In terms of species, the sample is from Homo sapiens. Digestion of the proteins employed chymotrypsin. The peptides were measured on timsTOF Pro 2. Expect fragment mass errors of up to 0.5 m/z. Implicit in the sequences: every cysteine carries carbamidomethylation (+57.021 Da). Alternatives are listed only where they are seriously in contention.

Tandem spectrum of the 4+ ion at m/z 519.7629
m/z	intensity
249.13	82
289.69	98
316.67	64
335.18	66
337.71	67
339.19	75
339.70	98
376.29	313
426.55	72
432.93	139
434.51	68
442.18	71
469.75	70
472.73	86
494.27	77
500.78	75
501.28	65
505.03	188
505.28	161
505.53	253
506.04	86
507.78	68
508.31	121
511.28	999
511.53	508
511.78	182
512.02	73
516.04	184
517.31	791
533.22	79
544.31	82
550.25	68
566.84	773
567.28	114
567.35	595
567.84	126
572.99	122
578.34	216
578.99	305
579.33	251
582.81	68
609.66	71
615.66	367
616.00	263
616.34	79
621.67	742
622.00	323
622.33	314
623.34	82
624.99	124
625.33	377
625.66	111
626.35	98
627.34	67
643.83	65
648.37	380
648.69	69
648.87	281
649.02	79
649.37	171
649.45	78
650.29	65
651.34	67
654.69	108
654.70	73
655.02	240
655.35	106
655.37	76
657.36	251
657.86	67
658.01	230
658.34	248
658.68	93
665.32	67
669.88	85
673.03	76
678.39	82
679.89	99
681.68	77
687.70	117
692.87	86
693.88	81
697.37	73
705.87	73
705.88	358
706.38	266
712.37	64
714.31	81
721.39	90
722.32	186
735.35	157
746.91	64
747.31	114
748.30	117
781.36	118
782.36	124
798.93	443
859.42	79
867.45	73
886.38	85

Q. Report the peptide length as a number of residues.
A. The peptide is 18 residues long.

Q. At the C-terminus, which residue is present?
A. K, that is, lysine.

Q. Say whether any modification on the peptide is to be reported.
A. None to report.

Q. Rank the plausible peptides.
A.
1) NVEHSVDYVERAVSDTKK (confidence 99%)

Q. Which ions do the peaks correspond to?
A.
y3 376.29
b8^2 472.73
y9^2 517.31
b5-NH3 550.25
y10^2 566.84
b5 567.28
y5 578.34
y15^3 578.99
y16^3 622.00
y11^2 648.37
y12^2 705.88
y7 748.30
b7 781.36
y14^2 798.93
y15^2 867.45

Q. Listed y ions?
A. y3, y5, y7, y9, y10, y11, y12, y14, y15 and y16.